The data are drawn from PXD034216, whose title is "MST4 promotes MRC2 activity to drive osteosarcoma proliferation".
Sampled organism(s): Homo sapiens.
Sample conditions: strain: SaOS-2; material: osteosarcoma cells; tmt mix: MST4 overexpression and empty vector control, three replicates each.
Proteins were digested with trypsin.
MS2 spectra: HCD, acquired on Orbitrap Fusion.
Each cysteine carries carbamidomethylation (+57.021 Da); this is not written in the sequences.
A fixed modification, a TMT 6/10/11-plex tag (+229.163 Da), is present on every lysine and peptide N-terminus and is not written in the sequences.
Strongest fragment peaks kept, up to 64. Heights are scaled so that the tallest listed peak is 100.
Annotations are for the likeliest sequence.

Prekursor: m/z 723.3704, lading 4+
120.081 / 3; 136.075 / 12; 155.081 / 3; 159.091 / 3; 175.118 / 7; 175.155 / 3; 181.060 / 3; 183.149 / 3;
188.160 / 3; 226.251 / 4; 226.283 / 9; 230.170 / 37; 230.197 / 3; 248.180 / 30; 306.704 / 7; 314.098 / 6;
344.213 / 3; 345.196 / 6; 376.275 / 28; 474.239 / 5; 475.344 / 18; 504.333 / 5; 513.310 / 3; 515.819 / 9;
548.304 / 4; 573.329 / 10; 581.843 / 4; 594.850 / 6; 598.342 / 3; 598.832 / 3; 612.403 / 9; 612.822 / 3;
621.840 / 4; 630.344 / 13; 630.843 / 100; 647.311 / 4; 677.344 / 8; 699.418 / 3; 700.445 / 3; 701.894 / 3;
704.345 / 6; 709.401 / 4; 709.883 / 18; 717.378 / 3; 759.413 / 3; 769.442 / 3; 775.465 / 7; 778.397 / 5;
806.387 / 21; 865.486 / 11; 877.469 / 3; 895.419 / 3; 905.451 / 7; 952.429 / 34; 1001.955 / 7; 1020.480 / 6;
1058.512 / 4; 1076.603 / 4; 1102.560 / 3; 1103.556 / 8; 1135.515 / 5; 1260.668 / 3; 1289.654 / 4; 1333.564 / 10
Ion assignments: Y immonium (136.075) | cleaved tag (230.170) | y3^2+ (306.704) | b1 (345.196) | y1 (376.275) | b2 (474.239) | y2 (475.344) | y3 (612.403) | y4 (775.465) | b15^2+ (952.429) | b16^2+ (1001.955) | b17^2+ (1058.512)
What it could be:
#1 DEPCSSTSRPALEEDVIYHVK (90%)
Modifications: only the fixed ones; Chemical formula: C119[13C]8H202N30[15N]2O42S; Precursor error: -2.0 ppm; Share of listed intensity explained: 31%; Backbone bonds with an ion: 8 of 20; From protein: E3 ubiquitin-protein ligase UHRF1 (UHRF1, Q96T88); Organism: Homo sapiens